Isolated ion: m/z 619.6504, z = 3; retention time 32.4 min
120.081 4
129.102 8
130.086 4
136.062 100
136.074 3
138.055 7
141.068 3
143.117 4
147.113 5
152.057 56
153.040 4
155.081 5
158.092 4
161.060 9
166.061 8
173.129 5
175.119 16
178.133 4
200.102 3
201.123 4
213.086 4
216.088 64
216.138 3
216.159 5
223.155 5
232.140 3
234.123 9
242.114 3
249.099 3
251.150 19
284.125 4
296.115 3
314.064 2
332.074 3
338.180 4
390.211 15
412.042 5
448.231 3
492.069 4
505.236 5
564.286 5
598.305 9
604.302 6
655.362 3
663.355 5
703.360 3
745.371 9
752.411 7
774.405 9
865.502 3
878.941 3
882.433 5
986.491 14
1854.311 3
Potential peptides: {"LHQANVHAPDAVVN(+0.98)GASR": "confident"}
PTMs: deamidation on N14
Theoretical neutral mass: 1855.9289 Da
Precursor mass error: +0.2 ppm
Explained intensity: 22%
Backbone bonds with an ion: 10 of 17
Organism: Proteus mirabilis
Order taken from the database: L1-H2, Q3-N5, H7-A8, P9-D10, G15-S17
Fragment ions: 158.092 (y_1-17), 175.119 (y_1), 223.155 (a_2), 251.150 (b_2), 284.125 (internal APD), 390.211 (y_4), 505.236 (y_5), 564.286 (b_5), 604.302 (y_6), 663.355 (b_6), 703.360 (y_7), 774.405 (y_8), 986.491 (y_10)

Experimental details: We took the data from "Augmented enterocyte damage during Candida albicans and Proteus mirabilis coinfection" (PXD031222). The study's record names Candida albicans and Proteus mirabilis HI4320. The sample: strain: HI4320; medium: KBM cell culture medium; treatment: none (unconditioned medium); time: 5 h. Proteolytic enzyme: trypsin. The instrument used was Q Exactive HF.